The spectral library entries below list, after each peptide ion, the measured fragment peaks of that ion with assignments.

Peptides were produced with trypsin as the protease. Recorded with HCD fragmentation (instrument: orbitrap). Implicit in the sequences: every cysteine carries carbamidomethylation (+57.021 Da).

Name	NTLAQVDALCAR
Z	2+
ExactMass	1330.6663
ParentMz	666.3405
m/e intensity assignment
1003.494 999 y9
216.097 883 b2
932.460 648 y8
804.401 591 y7
705.333 575 y6
188.103 510 a2
590.306 472 y5
198.087 426 b2-H2O
120.081 413
311.170 365 b3-H2O
329.182 300 b3
1116.581 246 y10
143.081 199
129.102 191
171.076 186
101.071 184 Imm-Q
406.187 169 y3
175.119 151 y1
915.435 146 y8-NH3
400.217 140 b4
200.102 137 int. AQ
301.186 137 a3
359.027 130
1117.567 125
129.066 121
313.187 117 int. LAQ
136.075 108
283.175 105
112.076 100
187.143 100 int. TL-CO
207.113 94
519.270 94 y4
226.154 85
197.128 82 int. TL-H2O
215.138 78 int. TL
147.112 76
284.159 74
159.112 51
185.128 50 int. LA
860.443 49
173.128 48
973.522 47
312.153 47 b3-NH3
171.113 45
358.172 45
457.725 44 y8-H2O^2
228.132 42 int. QV
244.165 42
611.355 41
235.108 40
339.164 40
914.433 39
389.158 38 y3-NH3
837.445 38
183.113 37
270.180 37
1184.530 37
1097.509 37
274.118 37
239.094 37
169.133 35
749.397 35
270.144 35
986.457 35
157.132 34 int. LA-CO
392.027 34
130.086 33
510.260 33
246.156 32 y2
186.123 32
227.100 32
214.116 32
201.123 32
141.102 31
133.043 29 Imm-C(cam)
169.096 29
162.092 29
183.076 29
172.071 29
223.107 28
267.146 28
294.144 28
102.055 28
226.119 27
111.055 27
199.071 27 b2-NH3
126.055 27
Reliability: 99%

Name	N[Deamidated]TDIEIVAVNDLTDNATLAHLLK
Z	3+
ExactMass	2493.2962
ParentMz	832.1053
m/e intensity assignment
226.465 999
332.108 844 b3
136.075 822
355.070 682
270.180 553 int. VAV
1196.663 493 y11
1095.606 470 y10
904.496 449 y17^2
314.096 406 b3-H2O
574.226 350 b5
707.366 348
445.193 339 b4
871.420 323
1287.590 321
1538.823 295 y14
839.424 268 b8-H2O
171.114 265
242.150 264
1400.647 253
1539.776 253
882.434 246
147.113 242 y1
133.061 239
229.116 233
795.524 230 y7
854.955 226 y16^2
225.158 224
217.083 223 b2
383.263 223 int. IVAV
417.199 210 a4
1637.846 209
285.619 194
261.156 193
123.716 188
265.020 187
243.576 175
Reliability: 98%

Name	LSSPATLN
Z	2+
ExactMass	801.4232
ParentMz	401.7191
m/e intensity assignment
133.061 999 y1
252.134 192
270.145 172 b3-H2O
521.272 96
246.145 82 y2
339.164 81
539.281 72 b6-H2O
408.186 67
169.097 65 int. PA
215.139 57 int. TL
187.144 55 int. TL-CO
383.230 53 int. PATL
365.218 50
229.119 49 y2-NH3
391.161 44
173.129 43 a2
321.156 42
426.196 40
452.251 38
256.126 35
201.124 34 b2
503.261 33
357.177 33 int. SPAT
238.119 32
183.113 31 b2-H2O
355.237 24
185.092 24 int. SP
141.102 24 int. PA-CO
390.177 24
456.245 23 b5
557.293 22 b6
325.151 21
515.283 20 y5
470.263 18
504.256 18
337.224 17
434.240 17
343.161 16 int. SSPA
409.180 15
268.166 15
438.235 14 b5-H2O
186.123 13
254.114 13
157.097 12 int. SP-CO
511.289 12
444.209 12
173.092 11 int. AT
497.276 11 y5-H2O
493.278 11
494.263 11
288.156 10 b3
155.118 10
Reliability: 95%

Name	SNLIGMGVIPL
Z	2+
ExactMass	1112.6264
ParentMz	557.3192
m/e intensity assignment
229.155 999 y2
202.082 188 b2
315.166 131 b3
226.471 103
428.253 52 b4
342.235 52 y3
458.244 49
345.160 40 int. GMGV
673.326 38 b7
143.043 35
121.638 32
Reliability: 99%

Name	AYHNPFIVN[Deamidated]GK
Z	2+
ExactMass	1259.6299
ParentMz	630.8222
m/e intensity assignment
110.071 999 Imm-H
204.134 681 y2
319.160 654 y3
252.108 605 int. HN
372.166 585 b3
129.102 419 y1-H2O
775.433 373 y7
418.229 299 y4
486.208 260 b4
136.075 243 Imm-Y
354.155 235 b3-H2O
207.112 197 a2
245.128 192 int. PF
358.212 191 int. PFI
147.112 183 y1
889.481 149 y8
214.118 148
513.770 134 y9^2
359.171 134 int. NPF
207.089 123
130.086 108 y1-NH3
757.428 106
186.123 105 y2-H2O
120.081 101 Imm-F
654.377 96
472.255 90 int. NPFI
949.441 85
531.314 83 y5
486.289 83
730.333 82 b6
235.082 81
458.213 77 a4
415.171 75 int. YHN
572.306 73 int. PFIVN[Deamidated]
301.151 70 y3-H2O
843.409 64 b7
400.220 63 y4-H2O
224.113 58 int. HN-CO
890.467 58
169.097 56
609.309 56
212.102 55 int. NP
301.127 55 int. YH
138.066 54
871.450 47
187.107 44 y2-NH3
283.139 43
351.672 43
942.471 40
235.105 29 b2
328.177 27
823.394 27
155.093 26
554.292 25
892.411 25
457.280 25 int. PFIV
815.413 25 a7
708.375 25
175.118 24
571.324 24
441.188 24
1105.512 23
600.789 22
217.133 22 int. PF-CO
1026.528 21 y9
429.288 21
496.228 20 int. HNPF
359.211 19
201.124 19
197.091 18
504.768 18
141.102 18
678.380 18 y6
166.061 17
428.214 17
342.145 17
713.300 16 b6-NH3
360.166 15
487.283 15
344.156 15
202.083 14
233.163 14
Reliability: 99%

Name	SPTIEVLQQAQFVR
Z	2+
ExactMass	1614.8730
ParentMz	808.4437
m/e intensity assignment
1217.656 999 y10
268.128 741 b3-H2O
989.538 692 y8
876.460 683 y7
1088.609 607 y9
157.097 528 a2
175.118 439 y1
286.139 430 b3
748.401 422 y6
1218.643 419
136.076 248
185.092 244 b2
129.102 227
620.350 188 y5
120.081 168 Imm-F
1330.711 157
1431.786 155 y12
510.256 141 b5-H2O
199.106 140 int. PT
243.132 132 int. IE
101.071 121 Imm-Q
Reliability: 99%